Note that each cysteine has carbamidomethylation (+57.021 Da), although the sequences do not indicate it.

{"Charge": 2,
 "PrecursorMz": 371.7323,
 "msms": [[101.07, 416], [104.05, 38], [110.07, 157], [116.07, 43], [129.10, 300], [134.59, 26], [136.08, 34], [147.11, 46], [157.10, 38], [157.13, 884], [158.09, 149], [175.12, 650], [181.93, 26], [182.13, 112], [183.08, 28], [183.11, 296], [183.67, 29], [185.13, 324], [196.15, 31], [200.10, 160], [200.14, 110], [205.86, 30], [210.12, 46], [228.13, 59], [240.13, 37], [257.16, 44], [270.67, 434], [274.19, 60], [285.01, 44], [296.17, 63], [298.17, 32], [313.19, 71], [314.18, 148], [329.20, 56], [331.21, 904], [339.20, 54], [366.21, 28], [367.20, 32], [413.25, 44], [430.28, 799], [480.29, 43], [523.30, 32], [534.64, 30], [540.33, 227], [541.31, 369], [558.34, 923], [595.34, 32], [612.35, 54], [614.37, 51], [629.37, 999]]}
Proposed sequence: LAQVGVR
Confidence: 99%
Lower-ranked matches: none close
PTMs: none
Formula: C32H59N11O9
Monoisotopic mass: 741.4497 Da
Mass error: +0.4 ppm
Protein: Pyruvate decarboxylase (cfp, P33287)
Species: Neurospora crassa
Neutral mass: 741.450 Da
Annotation:
| m/z | ion |
|---|---|
| 175.12 | y1+ |
| 274.19 | y2+ |
| 331.21 | y3+ |
| 430.28 | y4+ |
| 558.34 | y5+ |
| 629.37 | y6+ |
| 185.13 | b2+ |
| 313.19 | b3+ |
| 158.09 | y1-NH3+ |
| 257.16 | y2-NH3+ |
| 314.18 | y3-NH3+ |
| 413.25 | y4-NH3+ |
| 541.31 | y5-NH3+ |
| 612.35 | y6-NH3+ |
| 157.13 | a2+ |
| 129.10 | int. VG-CO |
| 157.10 | int. VG |
| 200.10 | int. AQ |
| 200.14 | int. QV-CO |
| 228.13 | int. QV |
| 101.07 | imm(Q) |

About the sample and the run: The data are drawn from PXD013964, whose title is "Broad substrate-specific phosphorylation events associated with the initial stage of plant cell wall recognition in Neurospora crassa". Taxonomy: Neurospora crassa. Sample conditions: strain: FGSC 2489; genotype: wild type; medium: Vogel's salts, pre-grown on 2% sucrose; treatment: D-xylose; dose: 2 mM; time: 2 minute. Enzyme: trypsin. Measured on Q Exactive.